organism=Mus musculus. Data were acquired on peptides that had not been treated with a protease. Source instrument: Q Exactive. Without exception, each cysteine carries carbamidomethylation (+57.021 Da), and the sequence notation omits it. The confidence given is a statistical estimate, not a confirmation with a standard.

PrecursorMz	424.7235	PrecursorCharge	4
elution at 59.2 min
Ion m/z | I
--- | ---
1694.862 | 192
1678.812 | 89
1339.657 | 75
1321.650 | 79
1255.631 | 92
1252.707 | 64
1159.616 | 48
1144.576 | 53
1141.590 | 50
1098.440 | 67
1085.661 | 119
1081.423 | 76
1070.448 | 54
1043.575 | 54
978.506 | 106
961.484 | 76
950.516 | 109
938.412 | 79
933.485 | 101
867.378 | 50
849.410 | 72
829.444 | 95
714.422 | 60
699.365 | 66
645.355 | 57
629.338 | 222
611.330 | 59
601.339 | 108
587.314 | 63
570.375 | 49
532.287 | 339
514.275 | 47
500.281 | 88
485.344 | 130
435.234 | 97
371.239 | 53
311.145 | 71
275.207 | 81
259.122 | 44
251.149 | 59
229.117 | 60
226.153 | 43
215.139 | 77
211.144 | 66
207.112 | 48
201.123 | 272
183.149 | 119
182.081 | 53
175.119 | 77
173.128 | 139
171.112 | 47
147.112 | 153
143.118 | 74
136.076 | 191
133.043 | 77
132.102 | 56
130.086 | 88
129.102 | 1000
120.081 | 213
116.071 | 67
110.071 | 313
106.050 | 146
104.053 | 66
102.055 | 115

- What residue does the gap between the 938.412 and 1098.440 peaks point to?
  The peaks are 160.028 apart, matching cysteine (C) with carbamidomethylation with residue mass 160.031.

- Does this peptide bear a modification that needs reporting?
  No, nothing to report.

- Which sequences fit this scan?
  KDLEEDHACIPIKK
P(correct): 0.99

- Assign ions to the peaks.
  147.112 → y1 +K
275.207 → y2 +K
485.344 → y4 +PI
1339.657 → y11
867.378 → b7
938.412 → b8 +A
1098.440 → b9 +C
129.102 → y1-H2O
130.086 → y1-NH3
532.287 → y9-H2O²⁺
1321.650 → y11-H2O
1081.423 → b9-NH3
1070.448 → a9
102.055 → immonium E
110.071 → immonium H
133.043 → immonium C(cam)